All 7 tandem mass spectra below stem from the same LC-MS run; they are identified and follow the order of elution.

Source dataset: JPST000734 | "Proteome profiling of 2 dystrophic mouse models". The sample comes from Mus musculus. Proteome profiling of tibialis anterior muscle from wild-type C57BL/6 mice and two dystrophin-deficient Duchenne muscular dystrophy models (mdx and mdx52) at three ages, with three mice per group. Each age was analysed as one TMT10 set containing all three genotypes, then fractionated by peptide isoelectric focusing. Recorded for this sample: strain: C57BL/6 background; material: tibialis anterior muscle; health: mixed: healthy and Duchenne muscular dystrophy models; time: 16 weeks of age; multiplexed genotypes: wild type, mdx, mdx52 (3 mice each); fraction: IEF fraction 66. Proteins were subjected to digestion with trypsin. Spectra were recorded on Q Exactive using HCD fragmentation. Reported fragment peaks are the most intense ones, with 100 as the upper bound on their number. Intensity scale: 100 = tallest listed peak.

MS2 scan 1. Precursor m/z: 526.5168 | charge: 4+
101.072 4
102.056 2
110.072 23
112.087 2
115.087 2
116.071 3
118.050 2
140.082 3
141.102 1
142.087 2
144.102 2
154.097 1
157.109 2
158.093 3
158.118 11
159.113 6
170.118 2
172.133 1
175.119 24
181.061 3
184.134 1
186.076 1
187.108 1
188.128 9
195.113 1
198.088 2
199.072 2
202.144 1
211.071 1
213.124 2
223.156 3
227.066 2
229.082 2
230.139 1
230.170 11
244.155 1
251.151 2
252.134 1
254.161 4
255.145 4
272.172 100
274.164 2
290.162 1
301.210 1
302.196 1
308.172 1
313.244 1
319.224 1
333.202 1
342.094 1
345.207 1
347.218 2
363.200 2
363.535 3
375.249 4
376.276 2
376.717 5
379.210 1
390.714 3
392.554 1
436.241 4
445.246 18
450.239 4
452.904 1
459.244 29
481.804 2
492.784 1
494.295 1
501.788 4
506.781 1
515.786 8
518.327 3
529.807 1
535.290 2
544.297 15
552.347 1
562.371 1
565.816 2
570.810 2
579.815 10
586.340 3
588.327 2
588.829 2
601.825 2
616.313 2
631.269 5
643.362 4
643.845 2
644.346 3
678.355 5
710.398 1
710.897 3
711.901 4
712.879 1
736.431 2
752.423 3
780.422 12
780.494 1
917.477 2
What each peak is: 101.072 = Imm-Q, 102.056 = Imm-E, 110.072 = Imm-H, 112.087 = Imm-R-NH3, 157.109 = y1-H2O, 158.093 = y1-NH3, 159.113 = internal SV-CO, 175.119 = y1, 187.108 = internal SV, 223.156 = internal HI-CO, 230.170 = whole tag, 251.151 = internal HI, 254.161 = y2-H2O, 255.145 = y2-NH3, 272.172 = y2, 308.172 = internal HIG, 363.200 = b7(3+), 363.535 = b7(3+) isotope, 379.210 = internal HIGA, 390.714 = b4(2+), 450.239 = b5-H2O(2+), 459.244 = b5(2+), 506.781 = b6-H2O(2+), 515.786 = b6(2+), 535.290 = b7-H2O(2+), 544.297 = b7(2+), 570.810 = b8-H2O(2+), 579.815 = b8(2+), 586.340 = b2, 631.269 = y5, 643.362 = b3, 643.845 = b9(2+), 644.346 = b9(2+) isotope, 678.355 = b10-H2O(2+), 752.423 = a4, 780.422 = b4, 917.477 = b5
Sequences that fit: {"[TMT6plex]-QK[Succinyl]GHHIGAQSVEDDPR": "highly likely, 90%"}

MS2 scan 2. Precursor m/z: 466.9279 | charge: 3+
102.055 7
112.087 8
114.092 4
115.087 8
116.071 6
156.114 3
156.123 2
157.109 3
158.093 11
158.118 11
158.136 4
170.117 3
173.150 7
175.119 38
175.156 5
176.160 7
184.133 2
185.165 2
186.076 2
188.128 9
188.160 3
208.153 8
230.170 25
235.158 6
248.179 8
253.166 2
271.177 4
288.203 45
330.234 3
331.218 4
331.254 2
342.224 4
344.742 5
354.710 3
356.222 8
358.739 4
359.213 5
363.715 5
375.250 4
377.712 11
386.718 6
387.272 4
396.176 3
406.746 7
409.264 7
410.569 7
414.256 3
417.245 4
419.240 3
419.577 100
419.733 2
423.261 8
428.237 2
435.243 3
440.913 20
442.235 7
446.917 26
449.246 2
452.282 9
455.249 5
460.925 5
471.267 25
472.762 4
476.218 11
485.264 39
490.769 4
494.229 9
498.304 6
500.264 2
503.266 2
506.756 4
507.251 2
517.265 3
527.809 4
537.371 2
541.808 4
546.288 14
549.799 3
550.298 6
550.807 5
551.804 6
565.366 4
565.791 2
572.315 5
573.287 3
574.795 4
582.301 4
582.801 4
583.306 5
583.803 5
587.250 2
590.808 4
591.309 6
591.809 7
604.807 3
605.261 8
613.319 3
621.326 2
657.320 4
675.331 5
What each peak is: 102.055 = Imm-E, 112.087 = Imm-R-NH3, 157.109 = y1-H2O, 158.093 = y1-NH3, 175.119 = y1, 230.170 = whole tag, 271.177 = y2-NH3, 288.203 = y2, 331.218 = a1, 358.739 = b2(2+), 359.213 = b1, 387.272 = y3, 442.235 = b3(2+), 460.925 = parent-H2O(3+), 498.304 = y4-H2O, 506.756 = b4(2+)
Sequences that fit: {"[TMT6plex]-EK[TMT6plex]EEVIR and a calcium ion in place of two protons (+37.947 Da), position not fixed by the fragments": "highly likely, 90%"}

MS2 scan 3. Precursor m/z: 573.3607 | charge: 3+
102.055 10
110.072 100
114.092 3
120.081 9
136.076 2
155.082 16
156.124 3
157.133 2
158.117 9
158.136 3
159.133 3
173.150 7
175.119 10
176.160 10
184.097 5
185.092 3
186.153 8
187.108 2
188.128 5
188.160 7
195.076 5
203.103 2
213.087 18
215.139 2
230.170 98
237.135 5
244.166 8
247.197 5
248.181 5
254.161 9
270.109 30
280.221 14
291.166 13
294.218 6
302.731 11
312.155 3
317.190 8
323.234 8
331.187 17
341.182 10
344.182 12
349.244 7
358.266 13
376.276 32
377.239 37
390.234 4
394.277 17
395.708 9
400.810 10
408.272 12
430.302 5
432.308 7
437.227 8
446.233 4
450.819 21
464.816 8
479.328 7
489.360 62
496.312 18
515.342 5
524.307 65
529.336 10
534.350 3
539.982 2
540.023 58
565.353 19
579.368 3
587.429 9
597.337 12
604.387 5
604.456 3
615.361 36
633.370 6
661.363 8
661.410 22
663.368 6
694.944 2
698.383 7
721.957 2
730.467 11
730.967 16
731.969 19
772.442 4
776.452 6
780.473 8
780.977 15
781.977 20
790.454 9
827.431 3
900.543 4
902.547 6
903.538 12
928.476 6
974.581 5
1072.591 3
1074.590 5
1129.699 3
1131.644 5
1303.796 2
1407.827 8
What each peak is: 102.055 = Imm-E, 230.170 = whole tag, 294.218 = b1(2+), 358.266 = y1-H2O, 376.276 = y1, 408.272 = b2(2+), 464.816 = b3(2+), 489.360 = y2, 529.336 = b4(2+), 587.429 = b1, 604.387 = y3, 615.361 = b6(2+), 661.410 = y4, 772.442 = y5-H2O, 790.454 = y5, 903.538 = y6, 1131.644 = y7
Sequences that fit: {"[TMT6plex]-K[TMT6plex]K[Succinyl]LEGDLK[TMT6plex]": "highly likely, 90%"}

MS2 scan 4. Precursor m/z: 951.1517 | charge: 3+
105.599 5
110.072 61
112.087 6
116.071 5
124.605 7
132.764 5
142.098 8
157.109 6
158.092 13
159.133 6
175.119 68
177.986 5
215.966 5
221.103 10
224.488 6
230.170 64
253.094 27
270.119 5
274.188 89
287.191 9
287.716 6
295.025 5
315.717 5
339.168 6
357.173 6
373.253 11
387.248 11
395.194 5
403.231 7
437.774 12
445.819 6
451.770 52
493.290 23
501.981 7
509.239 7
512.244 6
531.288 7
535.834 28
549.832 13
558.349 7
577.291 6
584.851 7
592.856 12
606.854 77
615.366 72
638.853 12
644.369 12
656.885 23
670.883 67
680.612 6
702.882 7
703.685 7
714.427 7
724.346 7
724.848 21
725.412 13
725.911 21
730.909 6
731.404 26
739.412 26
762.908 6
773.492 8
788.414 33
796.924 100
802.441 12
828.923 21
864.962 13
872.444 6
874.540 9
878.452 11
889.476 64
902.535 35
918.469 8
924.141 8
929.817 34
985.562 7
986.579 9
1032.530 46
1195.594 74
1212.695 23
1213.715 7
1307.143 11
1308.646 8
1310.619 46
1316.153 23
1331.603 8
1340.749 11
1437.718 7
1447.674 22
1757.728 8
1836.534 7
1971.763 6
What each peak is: 110.072 = Imm-H, 112.087 = Imm-R-NH3, 157.109 = y1-H2O, 158.092 = y1-NH3, 175.119 = y1, 230.170 = whole tag, 253.094 = internal HD, 274.188 = y2, 287.191 = b1, 387.248 = b3(2+), 403.231 = y3, 451.770 = b4(2+), 531.288 = y4, 638.853 = b7(2+), 644.369 = y5, 702.882 = b8(2+), 724.346 = y12(2+), 731.404 = y6, 773.492 = b3, 802.441 = y7, 828.923 = b10(2+), 872.444 = y8-NH3, 874.540 = a4, 889.476 = y8, 902.535 = b4, 929.817 = parent-CH4SO(3+), 1032.530 = y9, 1195.594 = y10, 1212.695 = b7-CH4SO, 1310.619 = y11, 1340.749 = b8-CH4SO, 1447.674 = y12
Sequences that fit: {"[TMT6plex]-GK[TMT6plex]EEM[Oxidation]LNQHDYE[Methyl]SASLQEVR": "highly likely, 90%"}

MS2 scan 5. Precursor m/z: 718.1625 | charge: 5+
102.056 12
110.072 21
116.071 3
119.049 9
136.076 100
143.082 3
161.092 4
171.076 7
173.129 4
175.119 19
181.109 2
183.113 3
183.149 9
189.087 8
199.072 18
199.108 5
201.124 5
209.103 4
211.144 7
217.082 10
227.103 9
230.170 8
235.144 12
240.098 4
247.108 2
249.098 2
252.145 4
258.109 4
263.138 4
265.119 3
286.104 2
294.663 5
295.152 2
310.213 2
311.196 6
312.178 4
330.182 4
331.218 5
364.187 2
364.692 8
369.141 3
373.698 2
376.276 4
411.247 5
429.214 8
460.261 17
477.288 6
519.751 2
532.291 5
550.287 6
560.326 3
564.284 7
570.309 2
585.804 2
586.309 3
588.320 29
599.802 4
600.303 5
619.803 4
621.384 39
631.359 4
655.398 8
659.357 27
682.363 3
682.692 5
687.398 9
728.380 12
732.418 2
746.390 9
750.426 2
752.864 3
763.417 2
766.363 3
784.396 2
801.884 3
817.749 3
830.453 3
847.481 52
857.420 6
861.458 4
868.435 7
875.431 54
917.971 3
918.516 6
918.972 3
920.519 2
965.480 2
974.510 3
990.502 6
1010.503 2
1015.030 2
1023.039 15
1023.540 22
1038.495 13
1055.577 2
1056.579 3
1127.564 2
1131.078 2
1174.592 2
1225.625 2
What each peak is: 102.056 = Imm-E, 110.072 = Imm-H, 136.076 = Imm-Y, 161.092 = internal TS-CO, 171.076 = internal TS-H2O, 173.129 = internal VT-CO, 175.119 = y1, 181.109 = internal HA-CO, 183.113 = internal VT-H2O, 183.149 = internal PI-CO, 189.087 = internal TS, 199.072 = internal SE-H2O, 199.108 = internal EP-CO, 201.124 = internal VT, 209.103 = internal HA, 211.144 = internal PI, 217.082 = internal SE, 227.103 = internal EP, 230.170 = whole tag, 235.144 = internal YV-CO, 240.098 = internal EQ-H2O, 258.109 = internal EQ, 263.138 = internal YV, 295.152 = y2-NH3, 310.213 = internal PIV, 311.196 = y5(2+), 312.178 = y2, 331.218 = b1, 364.187 = internal YVT, 411.247 = y3, 460.261 = b2, 560.326 = a3, 570.309 = b3-H2O, 588.320 = b3, 621.384 = y5, 631.359 = a4, 659.357 = b4, 682.363 = y17(3+), 682.692 = y17(3+) isotope, 728.380 = b5-H2O, 732.418 = y6-H2O, 746.390 = b5, 750.426 = y6, 830.453 = y7-NH3, 847.481 = y7, 857.420 = b6-H2O, 868.435 = y14(2+), 875.431 = b6, 917.971 = y15(2+), 918.516 = y8, 974.510 = y16(2+), 1010.503 = a7, 1023.039 = y17(2+), 1023.540 = y17(2+) isotope, 1038.495 = b7, 1055.577 = y9, 1056.579 = y9 isotope, 1131.078 = y19(2+), 1174.592 = y20(2+)
Sequences that fit: {"[TMT6plex]-TEQASEYVTSSEPIVHREEEHAPEPIVHR isolated at M+1": "almost certain, 99%"}

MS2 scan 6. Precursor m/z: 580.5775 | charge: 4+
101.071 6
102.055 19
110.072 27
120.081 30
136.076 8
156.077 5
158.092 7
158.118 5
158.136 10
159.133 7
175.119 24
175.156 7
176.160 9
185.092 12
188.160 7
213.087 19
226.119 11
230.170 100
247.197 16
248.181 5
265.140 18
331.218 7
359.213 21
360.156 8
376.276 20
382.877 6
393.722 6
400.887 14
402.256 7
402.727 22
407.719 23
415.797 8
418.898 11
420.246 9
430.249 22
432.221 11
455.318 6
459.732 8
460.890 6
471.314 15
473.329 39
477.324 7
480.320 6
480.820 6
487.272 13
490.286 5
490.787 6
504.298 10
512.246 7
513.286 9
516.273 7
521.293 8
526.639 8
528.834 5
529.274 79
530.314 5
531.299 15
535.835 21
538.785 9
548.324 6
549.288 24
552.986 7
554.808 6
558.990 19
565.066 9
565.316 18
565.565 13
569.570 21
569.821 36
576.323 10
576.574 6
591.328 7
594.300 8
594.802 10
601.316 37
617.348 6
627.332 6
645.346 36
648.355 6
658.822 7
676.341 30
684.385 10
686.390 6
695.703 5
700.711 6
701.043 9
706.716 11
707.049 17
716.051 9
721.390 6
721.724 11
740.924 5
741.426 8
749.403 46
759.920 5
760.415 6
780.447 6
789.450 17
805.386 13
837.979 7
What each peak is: 101.071 = Imm-Q, 102.055 = Imm-E, 230.170 = whole tag, 331.218 = a1, 359.213 = b1, 376.276 = y1, 402.256 = a2, 415.797 = y3(2+), 418.898 = y6(3+), 430.249 = b2, 455.318 = y2-H2O, 471.314 = y4-H2O(2+), 473.329 = y2, 480.320 = y4(2+), 480.820 = y4(2+) isotope, 513.286 = b3-H2O, 526.639 = y9(3+), 531.299 = b3, 554.808 = y5-H2O(2+), 558.990 = y10(3+), 576.323 = parent-NH3(4+), 576.574 = parent-NH3(4+) isotope, 617.348 = a4, 627.332 = b4-H2O, 645.346 = b4, 684.385 = y7(2+), 740.924 = y8(2+), 741.426 = y8(2+) isotope, 780.447 = y9-H2O(2+), 789.450 = y9(2+), 837.979 = y10(2+)
Sequences that fit: {"[TMT6plex]-EATNPPIIQEEK[TMT6plex]PK[TMT6plex] + a calcium ion in place of two protons (+37.947 Da) (site open)": "highly likely, 90%"}

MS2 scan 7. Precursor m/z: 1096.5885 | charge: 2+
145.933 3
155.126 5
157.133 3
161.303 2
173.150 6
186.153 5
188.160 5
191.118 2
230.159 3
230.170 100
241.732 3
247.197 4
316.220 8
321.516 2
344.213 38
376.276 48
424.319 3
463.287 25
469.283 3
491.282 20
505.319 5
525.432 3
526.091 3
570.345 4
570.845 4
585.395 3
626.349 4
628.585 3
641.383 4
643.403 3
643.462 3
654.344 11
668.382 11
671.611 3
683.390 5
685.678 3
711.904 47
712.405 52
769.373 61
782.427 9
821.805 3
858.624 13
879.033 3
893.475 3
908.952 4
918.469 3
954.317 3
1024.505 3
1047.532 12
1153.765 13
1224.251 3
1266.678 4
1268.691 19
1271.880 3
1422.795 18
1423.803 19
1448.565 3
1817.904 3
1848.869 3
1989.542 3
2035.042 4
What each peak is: 230.170 = whole tag, 316.220 = a1, 344.213 = b1, 376.276 = y1, 463.287 = a2, 491.282 = b2, 505.319 = y2, 626.349 = a3, 641.383 = internal GPEK[TMT6plex], 654.344 = b3, 668.382 = y3, 683.390 = y7(2+), 711.904 = y8(2+), 712.405 = y8(2+) isotope, 769.373 = b4, 782.427 = y4, 1422.795 = y8, 1423.803 = y8 isotope
Sequences that fit: {"[TMT6plex]-NFYDGPEK[TMT6plex]NYEK[TMT6plex] isolated at M+1": "almost certain, 99%"}